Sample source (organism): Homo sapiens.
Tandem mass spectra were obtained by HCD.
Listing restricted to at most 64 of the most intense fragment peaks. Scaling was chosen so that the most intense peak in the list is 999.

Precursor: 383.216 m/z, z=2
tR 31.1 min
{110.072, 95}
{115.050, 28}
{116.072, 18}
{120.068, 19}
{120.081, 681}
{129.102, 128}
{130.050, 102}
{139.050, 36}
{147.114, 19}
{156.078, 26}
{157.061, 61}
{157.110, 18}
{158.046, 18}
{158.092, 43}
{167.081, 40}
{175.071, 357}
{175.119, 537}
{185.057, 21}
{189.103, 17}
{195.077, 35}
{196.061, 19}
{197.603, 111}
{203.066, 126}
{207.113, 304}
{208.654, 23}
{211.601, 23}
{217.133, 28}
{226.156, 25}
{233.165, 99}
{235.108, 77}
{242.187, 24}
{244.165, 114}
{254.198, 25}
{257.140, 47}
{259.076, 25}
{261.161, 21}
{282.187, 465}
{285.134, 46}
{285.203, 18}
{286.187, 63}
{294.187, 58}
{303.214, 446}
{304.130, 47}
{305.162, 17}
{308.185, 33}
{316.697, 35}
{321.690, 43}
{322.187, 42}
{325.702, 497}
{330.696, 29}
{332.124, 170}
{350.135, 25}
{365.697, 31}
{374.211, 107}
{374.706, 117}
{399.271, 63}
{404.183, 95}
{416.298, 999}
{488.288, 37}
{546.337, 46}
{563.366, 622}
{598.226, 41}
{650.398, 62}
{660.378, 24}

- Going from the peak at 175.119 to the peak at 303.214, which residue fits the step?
  The residue matching the gap of 128.095 is lysine (K), residue mass 128.095.

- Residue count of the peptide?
  6 residues in total.

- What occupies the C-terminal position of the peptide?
  That is arginine (R).

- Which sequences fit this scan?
  DSFLKR
Estimated probability: 95%

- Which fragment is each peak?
  120.081 -> F immonium, 157.110 -> y1-H2O, 158.092 -> y1-NH3, 175.071 -> a2, 175.119 -> y1, 185.057 -> b2-H2O, 203.066 -> b2, 207.113 -> int SF-CO, 233.165 -> int FL-CO, 235.108 -> int SF, 242.187 -> int LK, 261.161 -> int FL, 282.187 -> y4(2+), 285.203 -> y2-H2O, 286.187 -> y2-NH3, 303.214 -> y2, 316.697 -> y5-H2O(2+), 325.702 -> y5(2+), 332.124 -> b3-H2O, 350.135 -> b3, 374.211 -> parent-H2O(2+), 374.706 -> parent-NH3(2+), 399.271 -> y3-NH3, 416.298 -> y3, 546.337 -> y4-NH3, 563.366 -> y4, 650.398 -> y5

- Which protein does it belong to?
  Cap-specific mRNA (nucleoside-2'-O-)-methyltransferase 2 (CMTR2, Q8IYT2), residues 354 to 359; number of other genes with the same peptide: 3.

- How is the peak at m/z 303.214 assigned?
  m/z 303.214 corresponds to y2, i.e. the last 2 residues (KR), charge 1+.

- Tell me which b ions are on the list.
  b2 and b3.